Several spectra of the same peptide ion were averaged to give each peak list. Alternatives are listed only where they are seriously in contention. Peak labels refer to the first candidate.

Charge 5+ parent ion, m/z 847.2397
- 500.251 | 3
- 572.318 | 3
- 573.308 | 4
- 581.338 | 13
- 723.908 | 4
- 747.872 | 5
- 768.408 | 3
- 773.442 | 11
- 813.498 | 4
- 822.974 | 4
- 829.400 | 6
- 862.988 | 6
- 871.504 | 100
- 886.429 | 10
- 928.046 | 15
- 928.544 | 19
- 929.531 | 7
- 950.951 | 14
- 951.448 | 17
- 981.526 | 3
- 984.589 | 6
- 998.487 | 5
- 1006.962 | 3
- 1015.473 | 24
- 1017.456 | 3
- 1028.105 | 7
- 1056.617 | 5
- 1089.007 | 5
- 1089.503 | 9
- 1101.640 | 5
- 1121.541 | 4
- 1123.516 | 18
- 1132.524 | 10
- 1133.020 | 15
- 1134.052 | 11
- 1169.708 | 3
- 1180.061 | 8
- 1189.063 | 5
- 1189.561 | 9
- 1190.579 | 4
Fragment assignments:
572.32	y5
813.50	y7 +KL
1056.62	y9 +KD
1169.71	y10 +L
723.91	y12^2+ +NY
773.44	y13^2+ +V
822.97	y14^2+ +V
871.50	y15^2+ +P
581.34	y15^3+
928.05	y16^2+ +L
984.59	y17^2+ +L
1028.11	y18^2+ +S
1101.64	y19^2+ +F
768.41	b7
981.53	b9 +GR
747.87	b14^2+
829.40	b15^2+ +Y
951.45	b17^2+ +N(+0.98)E
1089.50	b19^2+ +EF
1133.02	b20^2+ +S
1189.56	b21^2+ +L
862.99	y15-NH3^2+
500.25	b5-H2O
1006.96	b18-H2O^2+
573.31	internal PVVNY
928.54	y16^2+ isotope
Putative IDs:
* VMVTSHLGRPTEGEYN(+0.98)EEFSLLPVVNYLKDKLSNPVR - almost certain
Molecular formula: C189H299N49O59S; Calculated mass: 4231.1623 Da; Protein: Phosphoglycerate kinase (pgk, P0A799); Residues: 54-90; Order taken from the database: V1-L7, G8-R9, P10-E14, N16-E17, N26-Y27, K29-D30, K31-L32, S33-R37

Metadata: The material is from Escherichia coli. Fragmentation method: HCD.